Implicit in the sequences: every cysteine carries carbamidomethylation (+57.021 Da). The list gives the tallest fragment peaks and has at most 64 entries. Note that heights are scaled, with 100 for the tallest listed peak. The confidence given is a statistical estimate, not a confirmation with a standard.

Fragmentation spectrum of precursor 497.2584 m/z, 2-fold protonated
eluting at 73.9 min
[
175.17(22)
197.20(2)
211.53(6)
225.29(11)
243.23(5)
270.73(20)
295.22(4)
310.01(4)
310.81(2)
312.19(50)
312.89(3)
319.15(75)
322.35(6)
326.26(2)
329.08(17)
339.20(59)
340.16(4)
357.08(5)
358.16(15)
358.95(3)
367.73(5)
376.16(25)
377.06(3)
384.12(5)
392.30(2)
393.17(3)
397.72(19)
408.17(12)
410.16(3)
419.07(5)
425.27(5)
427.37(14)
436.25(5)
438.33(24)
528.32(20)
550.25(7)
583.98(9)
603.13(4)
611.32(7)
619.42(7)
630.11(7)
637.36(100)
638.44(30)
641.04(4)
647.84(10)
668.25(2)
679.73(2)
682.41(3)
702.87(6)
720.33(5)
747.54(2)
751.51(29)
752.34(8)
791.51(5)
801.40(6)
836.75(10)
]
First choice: ELNPLDHR, 99%
PTMs: none
Chemical formula: C42H68N14O14
Calculated monoisotopic mass: 992.5039 Da
Bonds covered: 6 of 7
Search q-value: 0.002
Precursor neutral mass: 992.502 Da
Cleavage: one end was not made by the enzyme
Stretches of unproven order: E1-L2
Peaks accounted for:
[
175.17(22) <y1>
197.20(2) <unknown>
211.53(6) <unknown>
225.29(11) <b2-H2O>
243.23(5) <b2>
270.73(20) <y4^2>
295.22(4) <y2-NH3>
310.01(4) <unknown>
310.81(2) <unknown>
312.19(50) <y2>
312.89(3) <unknown>
319.15(75) <y5^2>
322.35(6) <unknown>
326.26(2) <unknown>
329.08(17) <a3>
339.20(59) <b3-H2O>
340.16(4) <unknown>
357.08(5) <b3>
358.16(15) <unknown>
358.95(3) <unknown>
367.73(5) <unknown>
376.16(25) <y6^2>
377.06(3) <unknown>
384.12(5) <unknown>
392.30(2) <unknown>
393.17(3) <unknown>
397.72(19) <unknown>
408.17(12) <unknown>
410.16(3) <unknown>
419.07(5) <unknown>
425.27(5) <unknown>
427.37(14) <y3>
436.25(5) <b4-H2O>
438.33(24) <unknown>
528.32(20) <unknown>
550.25(7) <b5-NH3>
583.98(9) <unknown>
603.13(4) <unknown>
611.32(7) <unknown>
619.42(7) <y5-H2O>
630.11(7) <unknown>
637.36(100) <y5>
638.44(30) <y5 M+1>
641.04(4) <unknown>
647.84(10) <unknown>
668.25(2) <unknown>
679.73(2) <unknown>
682.41(3) <b6>
702.87(6) <unknown>
720.33(5) <unknown>
747.54(2) <unknown>
751.51(29) <y6>
752.34(8) <y6 M+1>
791.51(5) <unknown>
801.40(6) <b7-H2O>
836.75(10) <unknown>
]

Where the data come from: organism=Homo sapiens. Sample details: material: blood plasma, immunodepleted of 14 abundant proteins. The protein sample was treated with trypsin for digestion. Fragment spectra were generated by CID and measured on LTQ Orbitrap Elite. Fragment m/z values are accurate only to about 0.5.